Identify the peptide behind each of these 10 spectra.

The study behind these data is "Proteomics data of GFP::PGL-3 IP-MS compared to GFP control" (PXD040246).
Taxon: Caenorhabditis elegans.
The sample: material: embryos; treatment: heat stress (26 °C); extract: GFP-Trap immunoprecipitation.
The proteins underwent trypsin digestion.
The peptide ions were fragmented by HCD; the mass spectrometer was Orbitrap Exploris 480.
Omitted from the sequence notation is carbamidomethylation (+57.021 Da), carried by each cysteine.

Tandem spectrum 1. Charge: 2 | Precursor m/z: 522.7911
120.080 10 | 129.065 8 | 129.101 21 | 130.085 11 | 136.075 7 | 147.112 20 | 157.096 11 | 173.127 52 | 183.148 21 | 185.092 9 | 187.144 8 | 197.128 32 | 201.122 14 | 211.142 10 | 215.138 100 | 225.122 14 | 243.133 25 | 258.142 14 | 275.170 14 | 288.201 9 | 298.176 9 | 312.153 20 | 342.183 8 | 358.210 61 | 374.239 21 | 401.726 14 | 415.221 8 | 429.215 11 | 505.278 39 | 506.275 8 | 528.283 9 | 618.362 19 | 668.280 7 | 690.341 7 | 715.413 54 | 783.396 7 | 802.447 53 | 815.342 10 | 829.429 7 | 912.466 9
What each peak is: {"y1 +K": 147.112, "y2 +Q": 275.170, "y3 +V": 374.239, "y4 +M": 505.278, "y5 +I": 618.362, "y6 +P": 715.413, "y6^2": 358.210, "y7 +S": 802.447, "y7^2": 401.726, "b2 +EI": 243.133, "y1-H2O": 129.101, "y1-NH3": 130.085, "y2-NH3": 258.142, "b2-H2O": 225.122, "b3-H2O": 312.153, "a2": 215.138, "int(SP-CO)": 157.096, "int(IS-CO)": 173.127, "int(PI-CO)": 183.148, "int(SP)": 185.092, "int(IS)": 201.122, "int(PI)": 211.142, "int(ISP)": 298.176, "int(PIM)": 342.183, "int(SPIM)": 429.215}
Match: EISPIMVQK, probability 0.99

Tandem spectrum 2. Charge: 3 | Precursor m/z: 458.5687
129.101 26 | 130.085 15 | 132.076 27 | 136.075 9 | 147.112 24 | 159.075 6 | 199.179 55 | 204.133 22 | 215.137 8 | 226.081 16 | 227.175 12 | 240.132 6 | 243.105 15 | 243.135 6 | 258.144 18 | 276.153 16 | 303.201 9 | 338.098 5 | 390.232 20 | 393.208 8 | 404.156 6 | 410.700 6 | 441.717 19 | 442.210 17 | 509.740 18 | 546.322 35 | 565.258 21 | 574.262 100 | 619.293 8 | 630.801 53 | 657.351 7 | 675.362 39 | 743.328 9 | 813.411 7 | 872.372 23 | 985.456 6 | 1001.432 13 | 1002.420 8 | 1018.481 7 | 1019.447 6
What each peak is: {"y1 +K": 147.112, "y2 +E": 276.153, "y8": 1018.481, "y8^2": 509.740, "y9^2 +E": 574.262, "y10^2 +I": 630.801, "b2 +II": 227.175, "y1-H2O": 129.101, "y1-NH3": 130.085, "y2-H2O": 258.144, "y9-H2O^2": 565.258, "a2": 199.179, "int(IE-CO)": 215.137, "int(IE)": 243.135}
Match: IIEAQREEEEK, probability 0.99

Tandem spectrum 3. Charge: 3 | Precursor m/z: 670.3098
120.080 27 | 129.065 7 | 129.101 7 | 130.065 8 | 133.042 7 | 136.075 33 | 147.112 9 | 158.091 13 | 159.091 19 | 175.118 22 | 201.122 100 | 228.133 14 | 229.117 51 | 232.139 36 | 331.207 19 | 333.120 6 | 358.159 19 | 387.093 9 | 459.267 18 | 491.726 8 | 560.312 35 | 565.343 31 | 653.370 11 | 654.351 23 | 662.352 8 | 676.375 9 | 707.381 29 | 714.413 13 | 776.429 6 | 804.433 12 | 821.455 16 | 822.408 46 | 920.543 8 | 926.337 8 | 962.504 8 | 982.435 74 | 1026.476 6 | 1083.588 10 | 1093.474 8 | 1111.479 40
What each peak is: {"y1 +K": 147.112, "y5": 565.343, "y7 +QQ": 821.455, "y9 +YV": 1083.588, "b3 +NAM[+15.9949]": 333.120, "b7": 926.337, "y1-H2O": 129.101, "y6-NH3": 676.375, "y7-NH3": 804.433, "a2": 158.091, "immonium Y": 136.075, "immonium W": 159.091}
Match: NAM[+15.9949]YDWEYVQQPAHIK, probability 0.90

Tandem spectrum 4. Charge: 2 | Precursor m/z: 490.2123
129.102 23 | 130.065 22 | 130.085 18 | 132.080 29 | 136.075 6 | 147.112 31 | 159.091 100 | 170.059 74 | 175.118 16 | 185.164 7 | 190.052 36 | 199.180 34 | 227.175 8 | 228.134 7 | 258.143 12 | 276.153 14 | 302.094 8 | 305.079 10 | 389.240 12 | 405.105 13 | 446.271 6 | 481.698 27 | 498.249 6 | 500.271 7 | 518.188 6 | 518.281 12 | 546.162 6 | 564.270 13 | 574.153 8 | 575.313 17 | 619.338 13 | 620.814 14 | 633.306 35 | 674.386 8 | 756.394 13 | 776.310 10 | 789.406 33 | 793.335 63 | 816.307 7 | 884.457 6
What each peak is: {"y1 +K": 147.112, "y2 +E": 276.153, "y3 +L": 389.240, "y4 +E": 518.281, "y5 +D": 633.306, "y6 +C": 793.335, "y1-H2O": 129.102, "y1-NH3": 130.085, "y2-H2O": 258.143, "y4-H2O": 500.271, "y6-NH3": 776.310, "precursor-NH3^2": 481.698, "int(CDE)": 405.105, "int(CDEL)": 518.188, "immonium W": 159.091}
Match: WCDELEK, probability 0.99

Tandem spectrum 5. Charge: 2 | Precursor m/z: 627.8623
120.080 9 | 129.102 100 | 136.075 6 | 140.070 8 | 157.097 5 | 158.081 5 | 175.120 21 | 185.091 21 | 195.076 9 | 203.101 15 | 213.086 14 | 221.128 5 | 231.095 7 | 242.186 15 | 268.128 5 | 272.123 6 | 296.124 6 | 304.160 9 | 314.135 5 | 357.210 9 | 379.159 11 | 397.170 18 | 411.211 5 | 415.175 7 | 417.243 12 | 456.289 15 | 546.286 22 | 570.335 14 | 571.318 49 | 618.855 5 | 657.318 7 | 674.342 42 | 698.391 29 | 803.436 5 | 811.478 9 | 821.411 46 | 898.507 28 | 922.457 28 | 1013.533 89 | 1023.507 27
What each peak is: {"y1 +R": 175.120, "y4 +PLA": 456.289, "y5 +N": 570.335, "y6 +Q": 698.391, "y7 +I": 811.478, "y8 +S": 898.507, "y9 +D": 1013.533, "y10^2 +K": 571.318, "b2 +IK": 242.186, "b3 +D": 357.210, "precursor-H2O^2": 618.855}
Match: IKDSIQNPLAR, probability 0.99

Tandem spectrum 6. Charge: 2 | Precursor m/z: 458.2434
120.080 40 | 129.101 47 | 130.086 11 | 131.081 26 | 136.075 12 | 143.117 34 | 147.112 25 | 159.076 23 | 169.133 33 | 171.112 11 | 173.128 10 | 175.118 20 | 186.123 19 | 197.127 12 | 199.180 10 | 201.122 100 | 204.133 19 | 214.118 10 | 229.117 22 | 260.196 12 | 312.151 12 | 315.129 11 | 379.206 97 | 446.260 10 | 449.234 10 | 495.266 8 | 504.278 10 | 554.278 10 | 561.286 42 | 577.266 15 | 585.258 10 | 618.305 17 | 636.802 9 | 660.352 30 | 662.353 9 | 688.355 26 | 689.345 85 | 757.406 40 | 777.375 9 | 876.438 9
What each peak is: {"y1 +K": 147.112, "y2 +G": 204.133, "y4 +IE": 446.260, "y5 +D": 561.286, "y6 +V": 660.352, "y7 +P": 757.406, "y7^2": 379.206, "b2 +GT": 159.076, "y1-H2O": 129.101, "y1-NH3": 130.086, "y2-H2O": 186.123, "a2": 131.081, "precursor-H2O^2": 449.234, "int(PVDIE)": 554.278}
Match: GTPVDIEGK, probability 0.99

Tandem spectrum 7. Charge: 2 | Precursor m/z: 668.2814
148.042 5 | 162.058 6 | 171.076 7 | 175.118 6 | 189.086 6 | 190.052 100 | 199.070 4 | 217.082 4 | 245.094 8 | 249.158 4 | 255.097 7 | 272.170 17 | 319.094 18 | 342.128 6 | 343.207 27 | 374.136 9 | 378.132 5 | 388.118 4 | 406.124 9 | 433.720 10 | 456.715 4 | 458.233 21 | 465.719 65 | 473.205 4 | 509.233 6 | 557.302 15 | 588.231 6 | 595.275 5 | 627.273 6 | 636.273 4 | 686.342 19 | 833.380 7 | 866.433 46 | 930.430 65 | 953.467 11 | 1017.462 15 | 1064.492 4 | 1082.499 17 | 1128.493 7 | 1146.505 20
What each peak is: {"y1 +R": 175.118, "y2 +P": 272.170, "y3 +A": 343.207, "y4 +D": 458.233, "y5 +V": 557.302, "y6 +E": 686.342, "y7 +M[+15.9949]": 833.380, "y8 +P": 930.430, "y8^2": 465.719, "y9 +S": 1017.462, "y9^2": 509.233, "y10 +E": 1146.505, "b1 +[+42.0106]-M[+15.9949]": 190.052, "b2 +E": 319.094, "b3 +S": 406.124, "y8-CH4SO": 866.433, "y8-CH4SO^2": 433.720, "y8-H2O^2": 456.715, "y9-CH4SO": 953.467, "y10-CH4SO": 1082.499, "y10-H2O": 1128.493, "b2-CH4SO": 255.097, "b3-CH4SO": 342.128, "b3-H2O": 388.118, "a1": 162.058, "a3": 378.132, "int(ES-CO)": 189.086, "int(ES-H2O)": 199.070, "int(ES)": 217.082, "int(PM[+15.9949])": 245.094, "int(PM[+15.9949]E)": 374.136, "int(PM[+15.9949]EV)": 473.205, "int(PM[+15.9949]EVD)": 588.231}
Match: [+42.0106]-M[+15.9949]ESPM[+15.9949]EVDAPR, probability 0.99

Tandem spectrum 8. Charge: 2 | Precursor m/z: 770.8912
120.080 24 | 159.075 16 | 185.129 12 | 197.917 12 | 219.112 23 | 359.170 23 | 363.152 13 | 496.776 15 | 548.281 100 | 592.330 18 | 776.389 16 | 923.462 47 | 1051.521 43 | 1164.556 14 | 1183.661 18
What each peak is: {"y4": 548.281, "y6 +ID": 776.389, "y7 +F": 923.462, "y8 +Q": 1051.521, "b2 +FA": 219.112, "b4-H2O": 359.170, "int(AS)": 159.075, "int(AL)": 185.129, "immonium F": 120.080}
Match: FASALQFIDPEFR, probability 0.90

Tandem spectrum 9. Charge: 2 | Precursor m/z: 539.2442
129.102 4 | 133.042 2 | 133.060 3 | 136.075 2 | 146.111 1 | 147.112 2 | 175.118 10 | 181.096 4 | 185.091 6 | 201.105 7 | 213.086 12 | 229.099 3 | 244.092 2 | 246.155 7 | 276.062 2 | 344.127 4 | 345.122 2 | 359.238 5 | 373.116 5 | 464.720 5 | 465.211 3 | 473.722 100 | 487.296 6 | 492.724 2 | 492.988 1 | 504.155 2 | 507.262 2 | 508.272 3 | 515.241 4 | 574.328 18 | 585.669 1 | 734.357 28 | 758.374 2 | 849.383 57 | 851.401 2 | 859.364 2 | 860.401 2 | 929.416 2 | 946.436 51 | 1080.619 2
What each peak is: {"y1 +R": 175.118, "y2 +A": 246.155, "y3 +L": 359.238, "y4 +Q": 487.296, "y5 +S": 574.328, "y6 +C": 734.357, "y7 +D": 849.383, "y8 +P": 946.436, "y8^2": 473.722, "b2 +MP": 229.099, "b3 +D": 344.127, "b4 +C": 504.155, "y8-NH3": 929.416, "y8-H2O^2": 464.720, "y8-NH3^2": 465.211, "a2": 201.105, "int(PD-CO)": 185.091, "int(PD)": 213.086, "int(DC)": 276.062, "int(PDC)": 373.116, "immonium C(cam)": 133.042}
Match: MPDCSQLAR, probability 0.99

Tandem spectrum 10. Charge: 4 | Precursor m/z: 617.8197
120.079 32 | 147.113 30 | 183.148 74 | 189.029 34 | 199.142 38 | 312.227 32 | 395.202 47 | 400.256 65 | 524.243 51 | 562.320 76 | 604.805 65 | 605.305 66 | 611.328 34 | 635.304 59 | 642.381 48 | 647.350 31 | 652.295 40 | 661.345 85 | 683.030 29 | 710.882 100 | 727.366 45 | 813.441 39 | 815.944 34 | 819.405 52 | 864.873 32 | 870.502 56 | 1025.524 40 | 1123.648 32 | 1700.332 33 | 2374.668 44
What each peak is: {"y3 +YGR": 395.202, "y4 +E": 524.243, "y5 +Q": 652.295, "b5": 635.304, "b10^2": 604.805, "b11^2 +L": 661.345, "b12^2 +V": 710.882, "b14^2 +PI": 815.944, "b10^2 isotope": 605.305}
Match: RYSVEPLPEHLVPIADQEYGR, probability 0.90